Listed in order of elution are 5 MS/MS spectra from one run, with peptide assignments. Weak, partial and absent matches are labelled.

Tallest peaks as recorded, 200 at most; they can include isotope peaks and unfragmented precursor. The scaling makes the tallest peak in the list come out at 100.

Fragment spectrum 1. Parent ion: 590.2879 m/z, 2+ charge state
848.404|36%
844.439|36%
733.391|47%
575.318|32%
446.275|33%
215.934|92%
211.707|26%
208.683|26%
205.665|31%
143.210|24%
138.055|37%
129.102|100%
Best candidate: IAM(ox)DGTEGLTR - 0.90
Cleavages seen: 4 of 10; Order not fixed by the main ion series: I1-M3, G5-T6, G8-R11
Explained peaks: 446.275 y4, 575.318 y5, 733.391 y7, 848.404 y8

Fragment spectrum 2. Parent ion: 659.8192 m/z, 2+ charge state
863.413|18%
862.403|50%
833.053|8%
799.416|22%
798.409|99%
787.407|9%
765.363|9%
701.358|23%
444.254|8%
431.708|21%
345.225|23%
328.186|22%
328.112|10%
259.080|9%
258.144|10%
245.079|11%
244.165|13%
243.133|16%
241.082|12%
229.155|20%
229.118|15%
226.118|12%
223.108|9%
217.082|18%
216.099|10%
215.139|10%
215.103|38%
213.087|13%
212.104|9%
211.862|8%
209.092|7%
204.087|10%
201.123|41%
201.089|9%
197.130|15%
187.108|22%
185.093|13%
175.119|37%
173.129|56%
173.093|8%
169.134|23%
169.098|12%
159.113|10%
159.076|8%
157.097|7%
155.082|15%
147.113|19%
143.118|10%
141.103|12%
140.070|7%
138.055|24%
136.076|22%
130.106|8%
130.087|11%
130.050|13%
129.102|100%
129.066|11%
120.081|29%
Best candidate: VDLEPGTM(ox)DAVR - 0.99
Cleavages seen: 6 of 11; Order not fixed by the main ion series: V1-D2, G6-D9, A10-V11
Explained peaks: 175.119 y1, 187.108 a2, 215.103 b2, 328.186 b3, 345.225 y3, 431.708 y8++, 701.358 y7-CH4SO, 765.363 y7, 798.409 y8-CH4SO, 799.416 y8-CH4SO isotope, 862.403 y8, 863.413 y8 isotope

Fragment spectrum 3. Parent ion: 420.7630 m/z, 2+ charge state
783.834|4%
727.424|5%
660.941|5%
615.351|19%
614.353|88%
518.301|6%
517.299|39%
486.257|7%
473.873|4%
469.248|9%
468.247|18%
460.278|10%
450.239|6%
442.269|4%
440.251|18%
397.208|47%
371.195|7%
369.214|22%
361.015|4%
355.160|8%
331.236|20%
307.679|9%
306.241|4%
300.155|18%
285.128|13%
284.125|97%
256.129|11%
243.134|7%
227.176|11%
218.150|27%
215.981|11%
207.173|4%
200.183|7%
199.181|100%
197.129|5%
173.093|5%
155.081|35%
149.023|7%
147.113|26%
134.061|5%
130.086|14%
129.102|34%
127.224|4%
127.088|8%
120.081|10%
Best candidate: ILPGELAK - 0.99
Cleavages seen: 6 of 7; Order not fixed by the main ion series: none
Explained peaks: 127.088 int. PG-CO, 129.102 y1-H2O, 130.086 y1-NH3, 147.113 y1, 155.081 int. PG, 199.181 a2, 200.183 a2 isotope, 218.150 y2, 227.176 b2, 243.134 int. EL, 284.125 int. PGE, 285.128 int. PGE isotope, 300.155 int. GEL, 307.679 y6++, 331.236 y3, 371.195 int. GELA, 397.208 int. LPGE, 442.269 y4-H2O, 460.278 y4, 468.247 int. PGELA, 469.248 int. PGELA isotope, 517.299 y5, 518.301 y5 isotope, 614.353 y6, 615.351 y6 isotope

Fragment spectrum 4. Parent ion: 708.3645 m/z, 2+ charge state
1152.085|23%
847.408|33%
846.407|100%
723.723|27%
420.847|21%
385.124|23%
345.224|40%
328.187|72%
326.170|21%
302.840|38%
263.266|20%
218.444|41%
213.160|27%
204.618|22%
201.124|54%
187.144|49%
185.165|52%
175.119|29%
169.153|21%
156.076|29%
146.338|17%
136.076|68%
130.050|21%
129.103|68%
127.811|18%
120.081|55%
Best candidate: LVDLEPGTMDAVR - 0.80; something else - 0.20
Explained peaks: 175.119 y1, 185.165 a2, 213.160 b2, 328.187 b3, 345.224 y3, 846.407 y8, 847.408 y8 isotope

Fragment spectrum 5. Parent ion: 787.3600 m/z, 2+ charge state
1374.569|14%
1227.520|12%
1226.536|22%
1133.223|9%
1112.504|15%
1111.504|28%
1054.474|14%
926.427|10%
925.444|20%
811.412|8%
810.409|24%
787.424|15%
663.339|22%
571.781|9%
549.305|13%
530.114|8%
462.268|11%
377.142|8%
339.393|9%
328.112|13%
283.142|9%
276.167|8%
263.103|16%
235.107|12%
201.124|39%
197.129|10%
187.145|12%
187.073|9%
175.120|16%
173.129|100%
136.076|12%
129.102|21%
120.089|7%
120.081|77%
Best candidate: SLFDGEDFNSSVTR - 0.99
Cleavages seen: 11 of 13; Order not fixed by the main ion series: S1-L2, S11-V12
Explained peaks: 120.081 immonium F, 173.129 a2, 175.120 y1, 187.073 int. GE, 201.124 b2, 235.107 int. FD-CO, 263.103 int. FD, 276.167 y2, 462.268 y4, 549.305 y5, 663.339 y6, 810.409 y7, 811.412 y7 isotope, 925.444 y8, 1054.474 y9, 1111.504 y10, 1112.504 y10 isotope, 1226.536 y11

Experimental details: Sample details: material: conidial surface peptides (trypsin shaving); medium: potato dextrose agar. The digest was prepared with trypsin. Instrument for these spectra: Q Exactive HF.